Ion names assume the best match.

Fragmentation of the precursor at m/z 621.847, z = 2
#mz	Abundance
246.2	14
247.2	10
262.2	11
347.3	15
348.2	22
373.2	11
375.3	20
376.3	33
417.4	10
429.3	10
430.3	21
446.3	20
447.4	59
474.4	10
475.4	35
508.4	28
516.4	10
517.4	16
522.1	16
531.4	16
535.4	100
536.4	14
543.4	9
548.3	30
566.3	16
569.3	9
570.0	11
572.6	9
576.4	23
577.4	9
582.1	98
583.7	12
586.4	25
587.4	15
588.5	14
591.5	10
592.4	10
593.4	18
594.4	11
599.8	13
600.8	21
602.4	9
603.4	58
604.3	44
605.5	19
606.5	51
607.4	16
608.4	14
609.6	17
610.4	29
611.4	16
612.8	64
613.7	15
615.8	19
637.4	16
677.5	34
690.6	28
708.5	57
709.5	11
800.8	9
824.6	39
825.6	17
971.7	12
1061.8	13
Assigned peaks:
517.4  y5-H2O
535.4  y5
536.4  y5 M+1
548.3  b5-H2O
566.3  b5
586.4  y11 2+
606.5  y6
607.4  y6 M+1
612.8  p-H2O 2+
637.4  b6
677.5  y7
690.6  b7-H2O
708.5  b7
709.5  b7 M+1
824.6  y8
825.6  y8 M+1
971.7  y9
Candidates:
- ASLFFAAPPPPK (high, 99%)
Modified residues: none
Elemental formula: C62H91N13O14
Cleavages seen: 6 of 11
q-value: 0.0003

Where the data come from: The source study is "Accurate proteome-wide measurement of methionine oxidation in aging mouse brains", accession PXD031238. Species: Mus musculus. The sample: strain: C57BL/6; material: brain cortex. Digestion was done with trypsin. These are CID spectra acquired on Orbitrap Fusion Lumos. Fragment tolerance: 0.5 m/z.